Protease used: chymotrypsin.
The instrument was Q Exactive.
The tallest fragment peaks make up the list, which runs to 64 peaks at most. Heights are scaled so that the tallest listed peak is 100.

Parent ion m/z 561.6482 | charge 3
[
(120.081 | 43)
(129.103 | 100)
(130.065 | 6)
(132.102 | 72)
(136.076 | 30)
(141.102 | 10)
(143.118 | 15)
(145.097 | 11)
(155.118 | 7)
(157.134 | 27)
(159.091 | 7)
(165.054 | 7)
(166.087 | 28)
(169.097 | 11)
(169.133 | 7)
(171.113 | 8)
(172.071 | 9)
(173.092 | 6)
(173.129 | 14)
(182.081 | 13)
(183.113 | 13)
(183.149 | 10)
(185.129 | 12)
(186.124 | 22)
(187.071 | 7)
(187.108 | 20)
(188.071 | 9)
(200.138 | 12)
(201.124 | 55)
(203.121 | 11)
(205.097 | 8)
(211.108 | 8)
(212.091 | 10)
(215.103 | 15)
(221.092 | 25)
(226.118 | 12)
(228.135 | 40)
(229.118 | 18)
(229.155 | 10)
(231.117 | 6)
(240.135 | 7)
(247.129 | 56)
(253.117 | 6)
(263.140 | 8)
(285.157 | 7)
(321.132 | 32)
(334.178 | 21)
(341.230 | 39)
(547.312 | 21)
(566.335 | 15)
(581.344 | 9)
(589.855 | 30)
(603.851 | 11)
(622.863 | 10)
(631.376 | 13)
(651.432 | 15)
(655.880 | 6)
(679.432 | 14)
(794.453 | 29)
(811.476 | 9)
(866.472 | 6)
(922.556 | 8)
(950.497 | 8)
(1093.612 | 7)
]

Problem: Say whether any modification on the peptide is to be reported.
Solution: No modification to report.

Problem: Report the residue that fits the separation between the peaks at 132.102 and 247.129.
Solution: Gap: 115.027 | Match: aspartate (D) | Residue mass: 115.027

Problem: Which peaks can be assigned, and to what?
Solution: y1 (132.102), y2 (247.129), b3 (341.230), b7 (794.453), a2 (157.134), b10^2+ (547.312), y2-H2O (229.118), a6 (651.432), b5 (566.335), b6 (679.432), b2 (185.129), b11^2+ (603.851), b8 (922.556), internal-GNI (285.157), b10 (1093.612)

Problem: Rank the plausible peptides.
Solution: ALRPQIDKGNIMVDL
Match probability: 99%
Not ruled out: none

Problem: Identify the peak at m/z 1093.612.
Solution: You are looking at b10 at m/z 1093.612, which corresponds to the first 10 residues (ALRPQIDKGN), charge 1+.